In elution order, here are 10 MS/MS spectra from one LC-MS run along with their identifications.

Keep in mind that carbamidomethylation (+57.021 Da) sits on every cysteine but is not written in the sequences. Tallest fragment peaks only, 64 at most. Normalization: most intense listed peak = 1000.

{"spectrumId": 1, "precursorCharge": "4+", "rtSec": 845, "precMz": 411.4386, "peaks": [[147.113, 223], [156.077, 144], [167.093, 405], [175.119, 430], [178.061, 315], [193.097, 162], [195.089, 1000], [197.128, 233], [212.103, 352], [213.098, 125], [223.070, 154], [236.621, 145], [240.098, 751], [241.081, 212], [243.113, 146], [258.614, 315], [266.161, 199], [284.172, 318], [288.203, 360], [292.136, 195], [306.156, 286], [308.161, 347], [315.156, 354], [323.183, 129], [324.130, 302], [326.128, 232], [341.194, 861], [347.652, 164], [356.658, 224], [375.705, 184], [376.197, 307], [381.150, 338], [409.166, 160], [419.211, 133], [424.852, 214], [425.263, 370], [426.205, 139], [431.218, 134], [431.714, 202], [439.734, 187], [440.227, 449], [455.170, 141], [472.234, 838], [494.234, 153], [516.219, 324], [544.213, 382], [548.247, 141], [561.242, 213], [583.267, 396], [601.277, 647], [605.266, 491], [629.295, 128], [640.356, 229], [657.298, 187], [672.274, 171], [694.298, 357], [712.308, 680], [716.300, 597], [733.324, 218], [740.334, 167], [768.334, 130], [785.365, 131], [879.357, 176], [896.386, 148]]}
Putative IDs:
1. EQLGHEGYQEMGHK (90%)
Modified residues: none
Bonds covered: 6 of 13
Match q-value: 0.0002
Peaks accounted for:
147.113,y1
284.172,y2
341.194,y3
472.234,y4
236.621,y4(2+)
601.277,y5
424.852,y11(3+)
266.161,y2-H2O
323.183,y3-H2O
583.267,y5-H2O
292.136,y5-H2O(2+)
712.308,y6-NH3
356.658,y6-NH3(2+)
240.098,b2-H2O
241.081,b2-NH3
548.247,b5-NH3
733.324,b7-H2O
896.386,b8-H2O
324.130,int(GHE)
326.128,int(MGH)
381.150,int(GHEG)
455.170,int(EMGH)

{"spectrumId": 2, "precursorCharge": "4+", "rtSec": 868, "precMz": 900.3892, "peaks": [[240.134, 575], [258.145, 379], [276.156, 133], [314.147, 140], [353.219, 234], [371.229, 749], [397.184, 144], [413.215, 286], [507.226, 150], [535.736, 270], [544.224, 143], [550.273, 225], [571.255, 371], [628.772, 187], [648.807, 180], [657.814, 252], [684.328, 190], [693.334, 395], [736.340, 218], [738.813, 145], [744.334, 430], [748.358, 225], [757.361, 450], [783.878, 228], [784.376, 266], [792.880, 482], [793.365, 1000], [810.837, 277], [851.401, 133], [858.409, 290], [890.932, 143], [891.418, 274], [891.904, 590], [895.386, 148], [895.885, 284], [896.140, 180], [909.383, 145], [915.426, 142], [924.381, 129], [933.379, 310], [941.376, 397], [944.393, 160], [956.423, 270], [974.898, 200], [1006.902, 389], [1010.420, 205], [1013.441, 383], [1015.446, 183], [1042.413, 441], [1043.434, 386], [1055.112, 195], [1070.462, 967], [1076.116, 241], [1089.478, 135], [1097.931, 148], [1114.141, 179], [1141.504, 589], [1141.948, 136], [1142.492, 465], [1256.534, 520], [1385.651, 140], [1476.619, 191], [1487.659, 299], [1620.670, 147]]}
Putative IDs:
1. EKLPGHHDQSGQAQAM(+15.99)GGM(+15.99)GSGYDGGGYGGEHHEK (90%)
Modified residues: oxidation on M16 and oxidation on M19
Bonds covered: 14 of 34
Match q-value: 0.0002
Peaks accounted for:
276.156,y2
413.215,y3
550.273,y4
736.340,y6
793.365,y7
397.184,y7(2+)
956.423,y8
1013.441,y9
507.226,y9(2+)
1070.462,y10
535.736,y10(2+)
258.145,b2
371.229,b3
657.814,b12(2+)
1385.651,b13
693.334,b13(2+)
757.361,b14(2+)
792.880,b15(2+)
240.134,b2-H2O
353.219,b3-H2O
648.807,b12-H2O(2+)
684.328,b13-H2O(2+)
748.358,b14-H2O(2+)
783.878,b15-H2O(2+)
895.885,precursor-H2O(4+)
544.224,int(PGHHD)
784.376,b15-H2O(2+) isotope
896.140,precursor-H2O(4+) isotope

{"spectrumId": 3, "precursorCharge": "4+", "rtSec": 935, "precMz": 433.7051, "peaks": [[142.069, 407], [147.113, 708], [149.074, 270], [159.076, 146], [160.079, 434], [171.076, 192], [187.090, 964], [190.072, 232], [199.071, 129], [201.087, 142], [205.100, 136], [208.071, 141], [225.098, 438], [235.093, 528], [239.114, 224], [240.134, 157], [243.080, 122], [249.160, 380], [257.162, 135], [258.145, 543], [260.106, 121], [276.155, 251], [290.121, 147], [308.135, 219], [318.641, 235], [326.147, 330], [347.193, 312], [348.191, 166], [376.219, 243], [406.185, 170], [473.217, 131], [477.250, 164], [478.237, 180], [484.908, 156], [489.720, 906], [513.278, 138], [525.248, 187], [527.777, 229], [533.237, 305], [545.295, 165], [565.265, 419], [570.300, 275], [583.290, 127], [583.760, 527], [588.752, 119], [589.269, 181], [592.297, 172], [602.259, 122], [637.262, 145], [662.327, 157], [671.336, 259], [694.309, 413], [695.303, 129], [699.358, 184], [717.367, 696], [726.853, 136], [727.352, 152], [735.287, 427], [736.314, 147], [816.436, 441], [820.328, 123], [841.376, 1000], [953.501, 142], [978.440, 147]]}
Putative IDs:
1. MMQSAETHVFGHTQK (98%)
Modified residues: none
Bonds covered: 10 of 14
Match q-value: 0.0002
Peaks accounted for:
147.113,y1
376.219,y3
513.278,y4
570.300,y5
717.367,y6
816.436,y7
953.501,y8
477.250,y8(2+)
527.777,y9(2+)
592.297,y10(2+)
671.336,y12(2+)
257.162,y2-H2O
258.145,y2-NH3
699.358,y6-H2O
583.290,y10-H2O(2+)
662.327,y12-H2O(2+)
726.853,y13-NH3(2+)
235.093,a2
727.352,y13-NH3(2+) isotope

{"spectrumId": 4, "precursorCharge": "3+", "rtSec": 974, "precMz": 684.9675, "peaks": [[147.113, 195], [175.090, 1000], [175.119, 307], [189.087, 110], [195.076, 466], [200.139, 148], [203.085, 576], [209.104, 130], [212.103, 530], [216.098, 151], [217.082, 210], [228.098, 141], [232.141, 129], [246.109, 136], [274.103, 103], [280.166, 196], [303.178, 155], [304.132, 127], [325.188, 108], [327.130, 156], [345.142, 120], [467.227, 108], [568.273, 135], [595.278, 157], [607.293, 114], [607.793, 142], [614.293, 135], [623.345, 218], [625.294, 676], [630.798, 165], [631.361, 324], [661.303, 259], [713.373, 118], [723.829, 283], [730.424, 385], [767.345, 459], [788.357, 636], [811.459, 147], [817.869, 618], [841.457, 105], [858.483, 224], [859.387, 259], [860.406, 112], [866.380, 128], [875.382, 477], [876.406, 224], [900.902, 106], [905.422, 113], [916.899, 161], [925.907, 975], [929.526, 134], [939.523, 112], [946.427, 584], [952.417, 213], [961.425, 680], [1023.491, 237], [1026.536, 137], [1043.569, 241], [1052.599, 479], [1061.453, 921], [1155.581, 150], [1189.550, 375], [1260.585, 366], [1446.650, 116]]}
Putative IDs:
1. MATDTSGEAKDSAYGTYER (99%)
Modified residues: none
Bonds covered: 16 of 18
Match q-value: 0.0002
Peaks accounted for:
175.119,y1
467.227,y3
568.273,y4
625.294,y5
788.357,y6
859.387,y7
946.427,y8
1061.453,y9
1189.550,y10
595.278,y10(2+)
1260.585,y11
630.798,y11(2+)
1446.650,y13
723.829,y13(2+)
767.345,y14(2+)
817.869,y15(2+)
925.907,y17(2+)
961.425,y18(2+)
203.085,b2
304.132,b3
866.380,y16-H2O(2+)
916.899,y17-H2O(2+)
952.417,y18-H2O(2+)
175.090,a2
189.087,int(TS)
200.139,int(AK)
217.082,int(TD)
228.098,int(TSG-H2O)
246.109,int(TSG)
274.103,int(SGE)
345.142,int(SGEA)

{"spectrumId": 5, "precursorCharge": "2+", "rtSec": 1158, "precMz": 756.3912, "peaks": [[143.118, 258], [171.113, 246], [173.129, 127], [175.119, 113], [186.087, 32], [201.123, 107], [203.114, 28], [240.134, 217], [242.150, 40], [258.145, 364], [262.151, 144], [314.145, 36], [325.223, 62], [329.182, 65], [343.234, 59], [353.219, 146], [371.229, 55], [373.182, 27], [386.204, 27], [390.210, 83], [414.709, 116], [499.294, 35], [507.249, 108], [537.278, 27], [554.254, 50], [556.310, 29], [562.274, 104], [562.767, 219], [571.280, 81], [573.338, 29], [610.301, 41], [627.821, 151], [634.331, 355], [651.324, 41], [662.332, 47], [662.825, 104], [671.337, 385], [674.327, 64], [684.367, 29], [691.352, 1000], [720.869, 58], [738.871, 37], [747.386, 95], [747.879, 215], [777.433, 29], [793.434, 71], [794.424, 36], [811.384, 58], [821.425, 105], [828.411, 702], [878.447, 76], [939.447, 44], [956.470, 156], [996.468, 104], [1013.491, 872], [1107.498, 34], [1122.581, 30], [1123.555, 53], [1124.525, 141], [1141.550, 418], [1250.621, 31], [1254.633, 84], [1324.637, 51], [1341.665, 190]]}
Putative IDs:
1. AVSLQGQHGPFQSR (99%)
Modified residues: none
Bonds covered: 13 of 13
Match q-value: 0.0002
Peaks accounted for:
175.119,y1
262.151,y2
390.210,y3
537.278,y4
634.331,y5
691.352,y6
828.411,y7
414.709,y7(2+)
956.470,y8
1013.491,y9
507.249,y9(2+)
1141.550,y10
571.280,y10(2+)
1254.633,y11
627.821,y11(2+)
1341.665,y12
671.337,y12(2+)
720.869,y13(2+)
171.113,b2
258.145,b3
371.229,b4
556.310,b6
684.367,b7
821.425,b8
878.447,b9
1250.621,b12
373.182,y3-NH3
674.327,y6-NH3
811.384,y7-NH3
939.447,y8-NH3
996.468,y9-NH3
1124.525,y10-NH3
562.274,y10-H2O(2+)
562.767,y10-NH3(2+)
1324.637,y12-NH3
662.332,y12-H2O(2+)
662.825,y12-NH3(2+)
240.134,b3-H2O
353.219,b4-H2O
143.118,a2
343.234,a4
793.434,a8
747.386,precursor-H2O(2+)
747.879,precursor-NH3(2+)
173.129,int(SL-CO)
186.087,int(QG)
201.123,int(SL)
242.150,int(LQ)
314.145,int(QGQ)
329.182,int(SLQ)
386.204,int(SLQG)

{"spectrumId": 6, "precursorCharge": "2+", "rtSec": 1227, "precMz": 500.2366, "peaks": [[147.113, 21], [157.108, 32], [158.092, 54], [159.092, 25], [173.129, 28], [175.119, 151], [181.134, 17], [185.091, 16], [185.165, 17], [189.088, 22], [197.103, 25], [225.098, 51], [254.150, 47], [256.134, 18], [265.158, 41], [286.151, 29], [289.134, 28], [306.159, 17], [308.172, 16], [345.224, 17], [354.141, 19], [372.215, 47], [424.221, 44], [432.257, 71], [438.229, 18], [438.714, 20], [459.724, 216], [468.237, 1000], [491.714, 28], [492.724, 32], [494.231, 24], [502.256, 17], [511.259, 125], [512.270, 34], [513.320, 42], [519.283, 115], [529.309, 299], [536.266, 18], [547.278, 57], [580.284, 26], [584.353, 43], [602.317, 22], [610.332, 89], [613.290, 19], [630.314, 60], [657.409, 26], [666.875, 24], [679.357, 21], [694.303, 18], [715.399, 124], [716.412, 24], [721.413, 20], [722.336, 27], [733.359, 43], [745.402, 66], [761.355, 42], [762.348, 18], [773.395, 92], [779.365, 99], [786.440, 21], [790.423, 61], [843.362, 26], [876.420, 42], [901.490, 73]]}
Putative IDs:
1. RGWFM(+15.99)MR (90%)
Modified residues: oxidation on M5
Bonds covered: 4 of 6
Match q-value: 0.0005
Peaks accounted for:
175.119,y1
306.159,y2
843.362,y6
547.278,b4
157.108,y1-H2O
158.092,y1-NH3
289.134,y2-NH3
536.266,y4-CH4SO
779.365,y6-CH4SO
197.103,b2-NH3
630.314,b5-CH4SO
761.355,b6-CH4SO
372.215,a3
519.283,a4
468.237,precursor-CH4SO(2+)
159.092,W immonium

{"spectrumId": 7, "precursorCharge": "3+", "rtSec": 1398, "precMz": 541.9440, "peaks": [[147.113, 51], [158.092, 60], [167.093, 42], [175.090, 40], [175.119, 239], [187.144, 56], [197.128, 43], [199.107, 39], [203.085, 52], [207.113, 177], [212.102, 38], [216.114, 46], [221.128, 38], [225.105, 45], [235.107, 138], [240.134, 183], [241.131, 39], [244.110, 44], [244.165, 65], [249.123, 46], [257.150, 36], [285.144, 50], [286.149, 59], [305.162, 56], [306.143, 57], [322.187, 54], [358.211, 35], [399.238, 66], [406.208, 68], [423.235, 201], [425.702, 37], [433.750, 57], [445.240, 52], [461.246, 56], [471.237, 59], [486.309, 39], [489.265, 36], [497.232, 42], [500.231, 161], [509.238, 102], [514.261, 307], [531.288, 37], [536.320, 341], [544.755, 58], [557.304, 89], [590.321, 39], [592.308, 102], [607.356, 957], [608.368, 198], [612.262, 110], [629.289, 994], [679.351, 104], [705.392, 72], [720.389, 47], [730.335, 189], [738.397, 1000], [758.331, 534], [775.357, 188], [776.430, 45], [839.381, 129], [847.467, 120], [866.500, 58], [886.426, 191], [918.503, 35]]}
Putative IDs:
1. REIDDEKMALTFR (99%)
Modified residues: none
Bonds covered: 11 of 12
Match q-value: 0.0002
Peaks accounted for:
175.119,y1
322.187,y2
423.235,y3
536.320,y4
607.356,y5
738.397,y6
866.500,y7
433.750,y7(2+)
286.149,b2
399.238,b3
514.261,b4
629.289,b5
758.331,b6
886.426,b7
509.238,b8(2+)
544.755,b9(2+)
158.092,y1-NH3
305.162,y2-NH3
406.208,y3-NH3
720.389,y6-H2O
489.265,y8-H2O(2+)
497.232,b4-NH3
249.123,b4-NH3(2+)
612.262,b5-NH3
306.143,b5-H2O(2+)
500.231,b8-H2O(2+)
730.335,a6
175.090,int(MA-CO)
203.085,int(MA)

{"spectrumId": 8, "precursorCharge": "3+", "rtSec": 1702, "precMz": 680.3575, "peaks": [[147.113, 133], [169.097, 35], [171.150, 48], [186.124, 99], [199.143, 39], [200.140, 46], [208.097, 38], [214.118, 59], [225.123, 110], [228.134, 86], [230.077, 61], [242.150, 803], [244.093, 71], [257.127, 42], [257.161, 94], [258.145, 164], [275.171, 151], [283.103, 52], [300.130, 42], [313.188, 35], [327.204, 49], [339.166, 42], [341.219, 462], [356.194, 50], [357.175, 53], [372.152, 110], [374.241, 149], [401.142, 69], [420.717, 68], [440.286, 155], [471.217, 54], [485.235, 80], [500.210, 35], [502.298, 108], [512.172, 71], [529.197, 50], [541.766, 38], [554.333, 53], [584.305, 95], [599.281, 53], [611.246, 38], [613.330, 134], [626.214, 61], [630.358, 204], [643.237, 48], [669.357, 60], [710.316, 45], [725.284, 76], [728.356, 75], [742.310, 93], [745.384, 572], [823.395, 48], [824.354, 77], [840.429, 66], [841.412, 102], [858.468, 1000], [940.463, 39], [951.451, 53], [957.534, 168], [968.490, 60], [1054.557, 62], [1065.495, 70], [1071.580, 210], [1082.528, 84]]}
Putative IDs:
1. IQVVNDNGQNVLDQQVQK (99%)
Modified residues: none
Bonds covered: 15 of 17
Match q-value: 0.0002
Peaks accounted for:
147.113,y1
275.171,y2
374.241,y3
502.298,y4
630.358,y5
745.384,y6
858.468,y7
957.534,y8
1071.580,y9
242.150,b2
341.219,b3
440.286,b4
554.333,b5
669.357,b6
840.429,b8
1082.528,b10
257.161,y2-H2O
258.145,y2-NH3
613.330,y5-NH3
728.356,y6-NH3
1054.557,y9-NH3
841.412,y15-NH3(2+)
225.123,b2-NH3
823.395,b8-NH3
951.451,b9-NH3
1065.495,b10-NH3
171.150,int(VV-CO)
186.124,int(VN-CO)
199.143,int(VV)
200.140,int(QV-CO)
214.118,int(VN)
228.134,int(QV)
230.077,int(ND)
244.093,int(DQ)
257.127,int(QQ)
300.130,int(NGQ)
313.188,int(VVN)
327.204,int(QVV)
356.194,int(QQV)
357.175,int(LDQ)
372.152,int(DQQ)
401.142,int(NDNG)
471.217,int(DQQV)
485.235,int(LDQQ)

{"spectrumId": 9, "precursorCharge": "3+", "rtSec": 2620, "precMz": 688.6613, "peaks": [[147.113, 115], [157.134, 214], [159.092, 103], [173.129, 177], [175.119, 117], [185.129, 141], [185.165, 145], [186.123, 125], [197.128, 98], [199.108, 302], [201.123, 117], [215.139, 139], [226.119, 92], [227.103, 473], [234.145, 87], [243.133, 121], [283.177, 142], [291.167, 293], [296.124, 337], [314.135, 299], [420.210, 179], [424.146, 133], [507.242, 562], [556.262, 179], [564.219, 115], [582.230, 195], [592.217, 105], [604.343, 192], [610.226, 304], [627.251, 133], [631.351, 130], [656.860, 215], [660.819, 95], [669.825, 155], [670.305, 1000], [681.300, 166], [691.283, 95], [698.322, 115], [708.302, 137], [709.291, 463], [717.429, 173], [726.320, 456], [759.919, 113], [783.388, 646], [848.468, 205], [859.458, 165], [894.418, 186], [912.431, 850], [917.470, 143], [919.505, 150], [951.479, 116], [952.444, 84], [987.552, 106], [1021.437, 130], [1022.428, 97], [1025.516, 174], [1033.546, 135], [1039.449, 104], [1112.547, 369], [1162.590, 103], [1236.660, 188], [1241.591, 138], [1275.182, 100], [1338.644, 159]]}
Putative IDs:
1. NGPDGWVPESIEIYSEGSK (99%)
Modified residues: none
Bonds covered: 13 of 18
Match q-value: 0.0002
Peaks accounted for:
147.113,y1
234.145,y2
291.167,y3
420.210,y4
507.242,y5
670.305,y6
783.388,y7
912.431,y8
1025.516,y9
1112.547,y10
1241.591,y11
1338.644,y12
669.825,y12(2+)
627.251,b6
726.320,b7
1039.449,b10
894.418,y8-H2O
660.819,y12-H2O(2+)
424.146,b5-NH3
610.226,b6-NH3
709.291,b7-NH3
1021.437,b10-H2O
1022.428,b10-NH3
698.322,a7
173.129,int(SI-CO)
197.128,int(VP)
199.108,int(PE-CO)
201.123,int(SI)
215.139,int(IE-CO)
227.103,int(PE)
243.133,int(IE)
296.124,int(PES-H2O)
314.135,int(PES)
556.262,int(PESIE)
159.092,W immonium

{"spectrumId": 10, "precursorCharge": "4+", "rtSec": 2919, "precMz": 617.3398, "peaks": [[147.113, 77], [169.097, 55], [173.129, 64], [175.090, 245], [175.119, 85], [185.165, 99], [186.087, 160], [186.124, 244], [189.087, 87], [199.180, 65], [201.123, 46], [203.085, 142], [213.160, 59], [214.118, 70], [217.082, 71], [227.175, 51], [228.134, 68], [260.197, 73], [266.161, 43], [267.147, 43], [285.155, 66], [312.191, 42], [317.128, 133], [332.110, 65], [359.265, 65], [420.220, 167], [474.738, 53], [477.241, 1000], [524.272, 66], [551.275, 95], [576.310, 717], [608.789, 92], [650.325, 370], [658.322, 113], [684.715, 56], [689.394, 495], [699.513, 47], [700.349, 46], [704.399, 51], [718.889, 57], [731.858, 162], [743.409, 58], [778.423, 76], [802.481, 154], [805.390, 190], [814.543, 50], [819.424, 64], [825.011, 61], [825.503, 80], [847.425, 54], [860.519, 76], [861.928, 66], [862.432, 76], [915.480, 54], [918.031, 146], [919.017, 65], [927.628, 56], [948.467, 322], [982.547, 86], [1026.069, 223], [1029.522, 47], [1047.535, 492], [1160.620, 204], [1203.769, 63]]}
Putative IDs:
1. MANVSEDASETKYLLDKLVVLK (99%)
Modified residues: none
Bonds covered: 14 of 21
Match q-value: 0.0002
Peaks accounted for:
147.113,y1
260.197,y2
359.265,y3
699.513,y6
814.543,y7
927.628,y8
1203.769,y10
860.519,y15(2+)
918.031,y16(2+)
982.547,y17(2+)
1026.069,y18(2+)
203.085,b2
317.128,b3
948.467,b17(2+)
1160.620,b21(2+)
175.090,a2
285.155,int(ANV)
332.110,int(SED)
Probable second peptide in the scan: LSFKDIDEVILVGGSTR, 3+, precursor 617.01. Ions: y1 175.119, b2 201.123, y4 420.220, y5 477.241, y6 576.310, y7 689.394, b6 704.399, y8 802.481, b7 819.424, b9 1047.535

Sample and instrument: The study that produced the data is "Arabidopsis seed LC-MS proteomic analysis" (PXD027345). organism=Arabidopsis thaliana. The sample: strain: Columbia-0; material: germinating seeds; genotype: wild type; extract: total protein, chloroform/methanol precipitation, tryptic digest. Protein cleavage by trypsin. Spectra were recorded on Q Exactive HF using HCD fragmentation.